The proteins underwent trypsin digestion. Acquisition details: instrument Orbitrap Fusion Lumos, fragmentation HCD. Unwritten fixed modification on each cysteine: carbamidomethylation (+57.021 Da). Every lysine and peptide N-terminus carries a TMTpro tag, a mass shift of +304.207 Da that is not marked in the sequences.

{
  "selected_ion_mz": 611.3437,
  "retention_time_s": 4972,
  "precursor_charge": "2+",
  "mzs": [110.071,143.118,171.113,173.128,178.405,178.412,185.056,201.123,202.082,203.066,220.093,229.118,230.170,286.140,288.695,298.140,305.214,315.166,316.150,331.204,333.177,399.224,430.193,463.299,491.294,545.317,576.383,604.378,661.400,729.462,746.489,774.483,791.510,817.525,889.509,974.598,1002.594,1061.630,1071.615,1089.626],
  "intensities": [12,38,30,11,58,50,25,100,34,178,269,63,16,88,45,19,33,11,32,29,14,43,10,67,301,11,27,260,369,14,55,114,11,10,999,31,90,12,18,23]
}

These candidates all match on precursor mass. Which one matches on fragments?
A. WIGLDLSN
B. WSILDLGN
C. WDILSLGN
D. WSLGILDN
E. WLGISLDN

Answer: A
Matches (b and y ions) = 9 for A, 2 for B, 2 for C, 3 for D and 6 for E.

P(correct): 99%
Ion assignments: internal IG-28 143.118 | internal IG 171.113 | internal LS-28 173.128 | internal LS 201.123 | y2-18 202.082 | y2-17 203.066 | y2 220.093 | internal LD 229.118 | internal GLD 286.140 | cleaved tag 305.214 | y3-18 315.166 | y3-17 316.150 | y3 333.177 | internal IGLD 399.224 | y4-18 430.193 | a1 463.299 | b1 491.294 | a2 576.383 | b2 604.378 | b3 661.400 | a4 746.489 | b4 774.483 | b5 889.509 | a6 974.598 | b6 1002.594 | a7 1061.630 | b7-18 1071.615 | b7 1089.626